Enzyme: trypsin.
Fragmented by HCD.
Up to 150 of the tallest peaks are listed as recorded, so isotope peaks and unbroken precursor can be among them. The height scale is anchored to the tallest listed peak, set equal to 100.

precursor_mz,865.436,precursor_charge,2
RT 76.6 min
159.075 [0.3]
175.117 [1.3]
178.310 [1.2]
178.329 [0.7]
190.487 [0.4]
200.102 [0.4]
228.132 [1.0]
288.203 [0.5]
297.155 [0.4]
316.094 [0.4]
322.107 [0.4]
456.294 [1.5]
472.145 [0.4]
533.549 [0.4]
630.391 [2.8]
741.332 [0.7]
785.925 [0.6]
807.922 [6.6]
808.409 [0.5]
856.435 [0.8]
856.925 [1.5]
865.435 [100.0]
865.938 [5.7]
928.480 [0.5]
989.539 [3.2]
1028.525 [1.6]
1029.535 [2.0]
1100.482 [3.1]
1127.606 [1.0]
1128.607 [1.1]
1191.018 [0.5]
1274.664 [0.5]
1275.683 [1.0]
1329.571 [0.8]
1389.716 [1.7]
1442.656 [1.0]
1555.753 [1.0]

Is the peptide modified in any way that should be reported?
Yes, specifically N-ethylmaleimide on C2.

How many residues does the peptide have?
14 residues long.

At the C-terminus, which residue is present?
The residue is arginine (R).

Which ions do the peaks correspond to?
y1 +R (175.117), y2 +L (288.203), y6 (630.391), y9 +PFD (989.539), y13²⁺ (807.922), b3 +DC[Nethylmaleimide]Q (472.145), b5 +LR (741.332), b8 +PFD (1100.482), b11 +SAA (1329.571), b12 +L (1442.656), b13 +L (1555.753), y10-NH3 (1128.607), a2 (316.094), parent-H2O²⁺ (856.435), parent-NH3²⁺ (856.925), parent²⁺ (865.435), internal-SA (159.075), parent²⁺+i (865.938)

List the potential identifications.
DC[Nethylmaleimide]QLRPFDSAALLR
ID confidence: 99%
Probably mixed in: GVAINFVTQEDVPALR (2+), giving b3 (228.132), y4 (456.294), y10 (1127.606), y11 (1274.664)